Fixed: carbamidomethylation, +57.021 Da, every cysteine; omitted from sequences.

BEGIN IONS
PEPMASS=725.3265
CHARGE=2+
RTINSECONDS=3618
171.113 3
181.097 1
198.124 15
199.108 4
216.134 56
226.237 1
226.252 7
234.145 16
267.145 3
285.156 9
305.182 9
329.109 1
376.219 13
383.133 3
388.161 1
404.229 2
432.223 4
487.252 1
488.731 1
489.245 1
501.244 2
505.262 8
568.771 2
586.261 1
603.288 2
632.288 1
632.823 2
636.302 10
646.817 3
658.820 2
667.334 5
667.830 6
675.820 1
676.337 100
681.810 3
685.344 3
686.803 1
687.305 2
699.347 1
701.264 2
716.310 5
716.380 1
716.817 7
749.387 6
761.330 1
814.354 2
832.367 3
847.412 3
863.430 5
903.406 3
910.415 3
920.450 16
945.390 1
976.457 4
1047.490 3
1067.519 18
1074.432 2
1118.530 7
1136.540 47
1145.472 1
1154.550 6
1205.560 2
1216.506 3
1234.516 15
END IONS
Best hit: SKS[Phospho]FGNLMEAASK, probability 99%
PTMs: phosphorylation on S3
Chemical formula: C58H97N16O23PS
Error: +0.9 ppm
Neutral mass: 1448.638 Da
Residues whose order the peaks leave open: S12-K13
Fragment assignments: y2 at 234.145, y3 at 305.182, y4 at 376.219, y5 at 505.262, y6 at 636.302, y7 at 749.387, y8 at 863.430, y9 at 920.450, y10 at 1067.519, y11 at 1234.516, y12++ at 681.810, b2 at 216.134, b3 at 383.133, b6 at 701.264, b7 at 814.354, b8 at 945.390, b9 at 1074.432, b10 at 1145.472, b11 at 1216.506, y5-H2O at 487.252, y11-H3PO4 at 1136.540, y11-H3PO4++ at 568.771, y12-H3PO4++ at 632.823, b2-H2O at 198.124, b2-NH3 at 199.108, b3-H3PO4 at 285.156, b5-H3PO4 at 489.245, b6-H3PO4 at 603.288, b8-H3PO4 at 847.412, b9-H3PO4 at 976.457, b9-H3PO4++ at 488.731, b10-H3PO4 at 1047.490, b11-H3PO4 at 1118.530, b12-H3PO4 at 1205.560, p-H3PO4++ at 676.337, p-NH3++ at 716.817, int. FGNL at 432.223

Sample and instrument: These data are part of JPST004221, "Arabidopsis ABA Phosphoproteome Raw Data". The biological source of the sample is Arabidopsis thaliana. enzyme=trypsin. The instrument was Q Exactive, and the fragmentation method was HCD.